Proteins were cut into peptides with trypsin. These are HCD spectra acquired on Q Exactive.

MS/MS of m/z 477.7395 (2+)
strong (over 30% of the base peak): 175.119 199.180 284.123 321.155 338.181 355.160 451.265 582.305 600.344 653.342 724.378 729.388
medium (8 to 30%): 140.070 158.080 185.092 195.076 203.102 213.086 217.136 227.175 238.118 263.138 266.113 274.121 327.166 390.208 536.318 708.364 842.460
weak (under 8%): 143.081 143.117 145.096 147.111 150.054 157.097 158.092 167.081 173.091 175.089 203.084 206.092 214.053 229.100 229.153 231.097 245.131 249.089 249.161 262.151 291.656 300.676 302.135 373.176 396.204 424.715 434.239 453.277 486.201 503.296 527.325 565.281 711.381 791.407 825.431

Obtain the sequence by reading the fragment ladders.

The precursor ion (m/z 477.7395, charge 2+) has a neutral mass of 953.464 Da.

Reading from the C-terminal end, the y series starts at water plus a proton (19.018):
y1 175.119: +156.101 = R
y2 338.181: +163.062 = Y
y3 451.265: +113.084 = L/I
y4 582.305: +131.040 = M
y5 653.342: +71.037 = A
y6 724.378: +71.036 = A
y7 825.431: +101.053 = T
From the end of the y ladder to the whole peptide (MH+): 129.04 = E

The b-ion series, read from the N-terminus, with a start of 1.007 (one proton):
b2 231.097: +230.090 = possibly E + T, or M + V (order not shown)
b3 302.135: +71.038 = A

The peptide comes out as ETAAMIYR, calculated mass 953.464 Da. The ladders do not distinguish L from I.

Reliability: 99%
Peak labels: 143.081 internal-AA; 145.096 internal-TA-CO; 158.092 y1-NH3; 173.091 internal-TA; 175.089 internal-AM-CO; 175.119 y1; 203.084 internal-AM; 203.102 a2; 213.086 b2-H2O; 217.136 internal-MI-CO; 231.097 b2; 245.131 internal-MI; 274.121 internal-AAM; 284.123 b3-H2O; 291.656 y4^2; 302.135 b3; 321.155 y2-NH3; 338.181 y2; 355.160 b4-H2O; 434.239 y3-NH3; 451.265 y3; 486.201 b5-H2O; 565.281 y4-NH3; 582.305 y4; 653.342 y5; 724.378 y6; 825.431 y7